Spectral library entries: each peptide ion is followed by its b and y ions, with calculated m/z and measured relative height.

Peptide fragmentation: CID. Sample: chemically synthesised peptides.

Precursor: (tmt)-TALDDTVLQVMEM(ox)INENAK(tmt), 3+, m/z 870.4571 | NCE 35
804.441 (999) <y5>
376.276 (985) <y1>
846.441 (709) <b6>
832.931 (666) <y12 2+>
1285.720 (492) <b10>
561.356 (463) <y3>
945.509 (434) <b7>
690.398 (333) <y4>
1186.652 (333) <b9>
447.313 (319) <y2>
1058.593 (319) <b8>
776.389 (290) <y11 2+>
1064.561 (261) <y7>
917.525 (246) <y6>
1140.077 (246) <y18 2+>
745.393 (217) <b5>
662.826 (159) <y9 2+>
712.360 (130) <y10 2+>
1416.761 (130) <b11>
1193.603 (116) <y8>
1048.016 (101) <y16 2+>
1324.644 (87) <y9>
532.784 (72) <y7 2+>
630.366 (72) <b4>
882.465 (72) <y13 2+>
932.989 (72) <y14 2+>
990.503 (72) <y15 2+>
515.339 (58) <b3>
597.305 (58) <y8 2+>
1423.712 (58) <y10>
345.703 (43) <y4 2+>
459.266 (43) <y6 2+>
1104.558 (43) <y17 2+>
1545.803 (43) <b12>
1692.839 (43) <b13>
331.218 (29) <b1>
402.255 (29) <b2>
1805.923 (29) <b14>

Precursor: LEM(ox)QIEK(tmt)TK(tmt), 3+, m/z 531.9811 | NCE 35
482.316 (999) <y4 2+>
676.405 (440) <y7 2+>
602.887 (410) <y6 2+>
538.858 (280) <y5 2+>
477.323 (250) <y2>
417.794 (220) <y3 2+>
376.276 (150) <y1>
559.310 (150) <b7 2+>
631.312 (140) <b5>
518.228 (90) <b4>
390.169 (60) <b3>
609.834 (60) <b8 2+>
243.134 (40) <b2>
760.355 (30) <b6>
740.926 (20) <y8 2+>

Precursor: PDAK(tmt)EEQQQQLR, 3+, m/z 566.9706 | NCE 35
801.426 (999) <y11 2+>
450.237 (759) <b6 2+>
514.267 (579) <b7 2+>
321.195 (549) <b4 2+>
800.437 (490) <y6>
544.320 (480) <y4>
672.379 (470) <y5>
385.716 (420) <b5 2+>
642.325 (230) <b9 2+>
213.087 (190) <b2>
416.262 (190) <y3>
578.296 (180) <b8 2+>
288.203 (170) <y2>
529.765 (130) <y8 2+>
706.354 (130) <b10 2+>
770.425 (130) <b5>
641.382 (120) <b4>
929.480 (120) <y7>
743.912 (110) <y10 2+>
284.124 (90) <b3>
175.119 (80) <y1>
899.467 (80) <b6>
336.693 (70) <y5 2+>
400.722 (70) <y6 2+>
708.394 (50) <y9 2+>
1027.526 (50) <b7>
465.244 (40) <y7 2+>
272.664 (30) <y4 2+>
1058.522 (30) <y8>
208.634 (10) <y3 2+>

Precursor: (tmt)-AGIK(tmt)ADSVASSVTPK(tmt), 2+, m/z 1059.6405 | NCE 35
473.328 (999) <y2>
1014.635 (959) <b6>
1104.646 (579) <y9>
1645.953 (450) <b13>
918.546 (230) <y7>
574.376 (200) <y3>
828.571 (190) <b4>
909.540 (170) <y14 2+>
1200.735 (170) <b8>
1544.905 (170) <b12>
376.276 (160) <y1>
823.480 (150) <b13 2+>
1358.804 (150) <b10>
1271.772 (140) <b9>
847.509 (130) <y6>
1219.673 (120) <y10>
636.390 (110) <b9 2+>
760.477 (110) <y5>
899.608 (110) <b5>
1290.710 (110) <y11>
1647.968 (110) <y12>
1101.667 (100) <b7>
824.488 (80) <y12 2+>
600.871 (70) <b8 2+>
723.422 (70) <b11 2+>
1445.836 (70) <b11>
471.313 (50) <b3>
772.956 (50) <b12 2+>
872.006 (50) <b14 2+>
881.030 (50) <y13 2+>
1017.614 (50) <y8>
1818.074 (50) <y14>
679.906 (40) <b10 2+>
673.445 (30) <y4>
1743.005 (30) <b14>
358.229 (20) <b2>
301.207 (10) <b1>
1761.052 (10) <y13>

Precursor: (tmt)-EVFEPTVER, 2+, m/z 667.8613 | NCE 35
601.330 (999) <y5>
734.392 (929) <b4>
877.441 (380) <y7>
1160.604 (370) <b8>
359.213 (350) <b1>
976.510 (270) <y8>
458.281 (230) <b2>
605.350 (210) <b3>
1031.561 (140) <b7>
932.493 (130) <b6>
730.373 (90) <y6>
403.230 (20) <y3>
488.759 (20) <y8 2+>
831.445 (20) <b5>
301.169 (10) <y5 2+>
304.162 (10) <y2>
504.278 (10) <y4>

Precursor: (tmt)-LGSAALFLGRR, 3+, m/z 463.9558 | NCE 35
608.374 (999) <b10 2+>
629.382 (999) <b5>
742.466 (674) <b6>
175.119 (493) <y1>
558.345 (445) <b4>
388.242 (397) <y3>
324.701 (349) <y5 2+>
501.326 (265) <y4>
648.394 (229) <y5>
452.280 (217) <y8 2+>
889.534 (180) <b7>
343.254 (169) <b1>
381.243 (169) <y6 2+>
524.307 (156) <y10 2+>
251.166 (96) <y4 2+>
416.761 (96) <y7 2+>
487.308 (84) <b3>
400.276 (72) <b2>
495.796 (60) <y9 2+>
331.220 (36) <y2>
1002.619 (36) <b8>
1059.640 (36) <b9>
761.478 (24) <y6>
166.114 (12) <y2 2+>
194.624 (12) <y3 2+>

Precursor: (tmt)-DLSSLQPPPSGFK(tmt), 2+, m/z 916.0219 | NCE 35
958.556 (999) <y7>
873.488 (899) <b6>
861.503 (150) <y6>
745.429 (140) <b5>
764.450 (110) <y5>
632.345 (60) <b4>
545.313 (40) <b3>
970.541 (40) <b7>
345.197 (30) <b1>
458.281 (30) <b2>
1086.615 (30) <y8>
376.276 (20) <y1>
580.366 (20) <y3>
1199.699 (20) <y9>
1286.731 (20) <y10>
1373.763 (20) <y11>
523.344 (10) <y2>
667.398 (10) <y4>

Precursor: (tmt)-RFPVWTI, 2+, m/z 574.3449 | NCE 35
518.297 (999) <y4>
508.798 (809) <b6 2+>
458.274 (589) <b5 2+>
729.461 (320) <b4>
915.540 (290) <b5>
365.234 (180) <b4 2+>
386.271 (160) <b1>
233.150 (150) <y2>
533.340 (100) <b2>
615.350 (70) <y5>
1016.588 (60) <b6>
762.419 (50) <y6>
419.229 (40) <y3>
630.393 (10) <b3>